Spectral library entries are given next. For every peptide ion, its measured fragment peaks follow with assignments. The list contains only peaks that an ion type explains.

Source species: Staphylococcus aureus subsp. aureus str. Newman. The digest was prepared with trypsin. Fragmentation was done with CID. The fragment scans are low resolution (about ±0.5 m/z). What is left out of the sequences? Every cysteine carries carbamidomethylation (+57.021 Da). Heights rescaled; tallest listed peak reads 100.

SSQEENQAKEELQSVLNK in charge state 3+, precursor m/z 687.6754
374.33	19 = y3,
560.37	30 = y5,
594.43	14 = y10 2+,
629.92	99 = y11 2+ or y16 3+,
751.25	40 = y13 2+ or b13 2+,
795.17	9 = b14 2+,
801.57	29 = y7,
802.56	9 = y7 isotope,
815.49	25 = y14 2+,
844.63	9 = b15 2+,
874.38	10 = b8,
880.18	100 = y15 2+,
900.96	13 = b16 2+,
943.97	25 = y16 2+,
987.89	9 = y17 2+,
1002.61	10 = b9,
1059.63	12 = y9
Confidence in the match: high

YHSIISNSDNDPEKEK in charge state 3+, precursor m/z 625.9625
301.11	24 = b2,
315.70	8 = y5 2+,
370.06	9 = b3-H2O,
430.35	7 = y7 2+,
614.26	64 = b5,
615.21	6 = b5 isotope,
630.49	5 = y5,
688.55	7 = y12 2+,
745.09	26 = y13 2+ or y6,
779.54	19 = y14-H2O 2+,
788.55	100 = y14 2+,
859.56	9 = y7,
865.49	7 = b15 2+,
1228.54	4 = b11-H2O,
1246.62	6 = b11
Confidence in the match: high

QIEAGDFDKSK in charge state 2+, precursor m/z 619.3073
354.22	1 = b3-NH3,
362.26	2 = y3,
610.60	100 = prec-H2O 2+,
796.54	3 = y7,
858.44	1 = b8-H2O,
996.57	4 = y9
Confidence in the match: high